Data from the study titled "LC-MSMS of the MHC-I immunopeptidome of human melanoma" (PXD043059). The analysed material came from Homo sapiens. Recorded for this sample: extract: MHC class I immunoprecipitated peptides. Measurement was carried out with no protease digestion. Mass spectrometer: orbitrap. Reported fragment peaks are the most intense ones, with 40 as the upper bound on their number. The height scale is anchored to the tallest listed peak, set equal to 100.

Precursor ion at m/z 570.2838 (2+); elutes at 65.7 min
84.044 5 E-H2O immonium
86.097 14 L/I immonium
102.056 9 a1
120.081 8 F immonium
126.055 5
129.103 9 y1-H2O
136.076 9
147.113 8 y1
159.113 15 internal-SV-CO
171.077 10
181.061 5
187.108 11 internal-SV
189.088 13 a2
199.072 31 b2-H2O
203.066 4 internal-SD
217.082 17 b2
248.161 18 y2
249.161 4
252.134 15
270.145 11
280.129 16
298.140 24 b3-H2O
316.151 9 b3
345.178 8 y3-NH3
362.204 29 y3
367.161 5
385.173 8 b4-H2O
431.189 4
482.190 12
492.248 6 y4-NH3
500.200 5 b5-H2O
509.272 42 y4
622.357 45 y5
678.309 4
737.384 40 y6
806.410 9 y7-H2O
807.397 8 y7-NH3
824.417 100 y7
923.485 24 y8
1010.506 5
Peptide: ESVSDLFNTK
Confidence: 0.99
Monoisotopic mass: 1138.5506 Da | Mass error: +2.1 ppm | Bond coverage: 8 of 9 | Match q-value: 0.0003 | Protein's organism: Homo sapiens | Stretches of unproven order: E1-S2